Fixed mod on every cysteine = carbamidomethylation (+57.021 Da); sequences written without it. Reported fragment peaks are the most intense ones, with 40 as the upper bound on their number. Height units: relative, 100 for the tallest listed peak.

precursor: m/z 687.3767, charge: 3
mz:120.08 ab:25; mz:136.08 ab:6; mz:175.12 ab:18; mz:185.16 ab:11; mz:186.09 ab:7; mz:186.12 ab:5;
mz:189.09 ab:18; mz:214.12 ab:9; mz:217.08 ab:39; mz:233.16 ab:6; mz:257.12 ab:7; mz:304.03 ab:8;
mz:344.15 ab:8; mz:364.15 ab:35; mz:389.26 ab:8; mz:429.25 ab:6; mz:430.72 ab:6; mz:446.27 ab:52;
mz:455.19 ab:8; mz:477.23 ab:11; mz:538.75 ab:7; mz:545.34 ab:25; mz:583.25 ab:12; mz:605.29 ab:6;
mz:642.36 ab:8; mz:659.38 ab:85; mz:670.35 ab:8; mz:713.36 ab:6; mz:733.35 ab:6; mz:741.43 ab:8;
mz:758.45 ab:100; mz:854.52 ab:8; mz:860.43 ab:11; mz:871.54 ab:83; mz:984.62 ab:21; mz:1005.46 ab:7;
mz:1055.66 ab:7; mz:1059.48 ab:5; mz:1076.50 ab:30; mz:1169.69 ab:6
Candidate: SEFLQQSANALLVNVGTLR 0.99
Formula: C90H150N26O29; Error: +1.0 ppm; Explained intensity: 85%; Bond coverage: 14 of 18; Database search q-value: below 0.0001
Matched peaks:
mz,ion
120.08,immonium F
175.12,y1
186.09,AN internal
186.12,y3-H2O^2+
189.09,a2
214.12,VN internal
217.08,b2
257.12,QQ internal
344.15,QQS internal
364.15,b3
429.25,y4-NH3
446.27,y4
477.23,b4
545.34,y5
605.29,b5
659.38,y6
733.35,b6
741.43,y7-NH3
758.45,y7
871.54,y8
984.62,y9
1005.46,b9
1055.66,y10
1059.48,b10-NH3
1076.50,b10
1169.69,y11

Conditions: The sample was obtained from Helicobacter cinaedi CCUG 18818 = ATCC BAA-847. Sample details: strain: ATCC BAA-847. Protease used: trypsin. The data come from Q Exactive HF.